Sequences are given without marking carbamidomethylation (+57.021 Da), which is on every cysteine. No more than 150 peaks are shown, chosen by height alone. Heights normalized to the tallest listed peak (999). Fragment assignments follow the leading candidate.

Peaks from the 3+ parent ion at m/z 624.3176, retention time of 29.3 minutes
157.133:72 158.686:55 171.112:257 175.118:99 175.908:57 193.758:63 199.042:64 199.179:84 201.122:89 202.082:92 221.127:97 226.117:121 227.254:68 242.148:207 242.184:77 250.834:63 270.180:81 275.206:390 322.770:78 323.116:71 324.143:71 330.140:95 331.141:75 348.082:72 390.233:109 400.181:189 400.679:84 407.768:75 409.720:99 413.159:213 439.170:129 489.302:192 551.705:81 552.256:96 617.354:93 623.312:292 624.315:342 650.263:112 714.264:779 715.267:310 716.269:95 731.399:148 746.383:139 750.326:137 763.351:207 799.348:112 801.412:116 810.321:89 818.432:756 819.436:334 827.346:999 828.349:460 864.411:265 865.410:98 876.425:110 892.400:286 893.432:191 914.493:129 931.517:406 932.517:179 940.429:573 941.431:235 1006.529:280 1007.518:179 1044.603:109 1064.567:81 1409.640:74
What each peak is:
  201.122 internal-LS
  202.082 internal-SN
  275.206 y2
  324.143 internal-HW
  330.140 internal-SNQ
  390.233 y3
  409.720 y7^2+
  413.159 b3
  439.170 internal-HWD
  489.302 y4
  552.256 internal-HWDI
  617.354 y5
  624.315 precursor^3+
  650.263 b5-CH4SO
  714.264 b5
  715.267 b5 13C
  716.269 b5 13C2
  731.399 y6
  763.351 b6-CH4SO
  799.348 a6
  801.412 y7-NH3
  810.321 b6-NH3
  818.432 y7
  819.436 y7 13C
  827.346 b6
  828.349 b6 13C
  914.493 y8-NH3
  931.517 y8
  932.517 y8 13C
  940.429 b7
  941.431 b7 13C
  1044.603 y9
ID: M(+15.99)QHWDILLSNQVDKK 99%
PTMs: oxidation on M1
Calculated monoisotopic mass: 1869.9407 Da
Explained intensity: 65%
From protein: ABC transporter related (Fjoh_2622, A5FGL8)
Protein positions: 1-15
Precursor neutral mass: 1869.931 Da
Residues the ladder does not order: M1-H3, W4-D5

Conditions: Derived from Flavobacterium johnsoniae UW101. Conditions of this sample: strain: UW101; material: soluble fraction; extract: SDS-PAGE gel bands, trypsin digest. enzyme=trypsin. The instrument was Orbitrap Fusion Lumos.